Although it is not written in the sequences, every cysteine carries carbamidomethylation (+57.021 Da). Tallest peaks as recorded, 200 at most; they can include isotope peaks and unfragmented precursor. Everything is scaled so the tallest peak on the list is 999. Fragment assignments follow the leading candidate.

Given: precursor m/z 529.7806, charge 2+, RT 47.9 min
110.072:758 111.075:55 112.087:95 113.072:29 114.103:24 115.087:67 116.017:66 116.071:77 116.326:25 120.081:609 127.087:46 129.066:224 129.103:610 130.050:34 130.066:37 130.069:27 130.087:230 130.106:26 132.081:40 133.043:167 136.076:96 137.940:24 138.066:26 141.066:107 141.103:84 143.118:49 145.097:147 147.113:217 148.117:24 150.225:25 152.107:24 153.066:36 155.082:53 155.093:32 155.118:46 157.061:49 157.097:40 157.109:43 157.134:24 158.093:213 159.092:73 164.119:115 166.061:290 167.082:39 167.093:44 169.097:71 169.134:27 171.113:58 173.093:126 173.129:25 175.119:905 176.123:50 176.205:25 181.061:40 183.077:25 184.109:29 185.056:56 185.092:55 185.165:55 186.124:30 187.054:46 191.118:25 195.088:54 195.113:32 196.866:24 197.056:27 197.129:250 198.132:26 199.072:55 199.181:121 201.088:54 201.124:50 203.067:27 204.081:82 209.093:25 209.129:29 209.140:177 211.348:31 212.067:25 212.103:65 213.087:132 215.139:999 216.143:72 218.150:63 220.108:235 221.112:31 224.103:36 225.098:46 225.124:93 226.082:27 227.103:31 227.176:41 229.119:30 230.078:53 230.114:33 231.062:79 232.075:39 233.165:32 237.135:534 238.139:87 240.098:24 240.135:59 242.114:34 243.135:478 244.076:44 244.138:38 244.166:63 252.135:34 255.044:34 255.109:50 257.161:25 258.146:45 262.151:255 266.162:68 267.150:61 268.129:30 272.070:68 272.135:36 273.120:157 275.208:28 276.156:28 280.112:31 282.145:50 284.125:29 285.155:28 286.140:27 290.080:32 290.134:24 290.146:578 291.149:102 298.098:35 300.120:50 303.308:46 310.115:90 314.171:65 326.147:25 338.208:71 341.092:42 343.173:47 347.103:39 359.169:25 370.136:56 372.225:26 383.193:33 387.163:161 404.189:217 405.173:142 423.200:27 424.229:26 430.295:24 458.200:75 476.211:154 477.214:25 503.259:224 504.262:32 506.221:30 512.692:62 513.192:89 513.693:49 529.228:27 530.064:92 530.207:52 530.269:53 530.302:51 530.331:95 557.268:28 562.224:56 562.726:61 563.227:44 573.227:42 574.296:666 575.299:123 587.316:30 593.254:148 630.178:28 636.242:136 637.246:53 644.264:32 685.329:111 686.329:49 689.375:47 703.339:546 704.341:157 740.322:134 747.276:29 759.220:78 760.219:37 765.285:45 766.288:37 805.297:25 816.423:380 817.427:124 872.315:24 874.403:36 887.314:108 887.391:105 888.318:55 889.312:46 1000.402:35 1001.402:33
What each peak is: {"215.139": "a2", "175.119": "y1", "574.296": "y5", "290.146": "y2", "703.339": "y6", "243.135": "b2", "816.423": "y7", "503.259": "y4", "404.189": "y3", "158.093": "y1-NH3", "387.163": "y3-NH3", "273.120": "y2-NH3", "704.341": "y6 isotope", "817.427": "y7 isotope", "575.299": "y5 isotope", "685.329": "y6-H2O", "291.149": "y2 isotope", "112.087": "imm(R-NH3)", "225.124": "b2-H2O", "216.143": "a2 isotope", "338.208": "b3-H2O", "314.171": "LEA internal", "176.123": "y1 isotope", "686.329": "y6-H2O isotope", "157.109": "y1-H2O", "244.138": "b2 isotope", "272.135": "y2-H2O", "252.135": "y4++", "504.262": "y4 isotope", "285.155": "AVN internal", "557.268": "y5-NH3"}
Possible sequences:
1) ELLEAVNDR, secure
Modified residues: none
Formula: C44H75N13O17
Calculated monoisotopic mass: 1057.5404 Da
Error: +5.9 ppm
Matched intensity: 36%
Bonds covered: 7 of 8
Another precursor seems to contribute: VHKECCHGDLLECADDR (4+, m/z 529.23): b2 237.135, y3 405.173, y4 476.211, y5 636.242, y6 765.285

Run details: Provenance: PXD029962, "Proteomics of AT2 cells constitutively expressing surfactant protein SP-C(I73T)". Material from Mus musculus was analysed. Conditions of this sample: strain: C57BL/6J; material: isolated lung alveolar type 2 cells; genotype: Sftpc I73T knock-in with Emc3 deletion in AT2 cells (I73T/CreERT;Emc3 flox/flox). Protease used: trypsin. Which instrument and fragmentation? Q Exactive HF and HCD.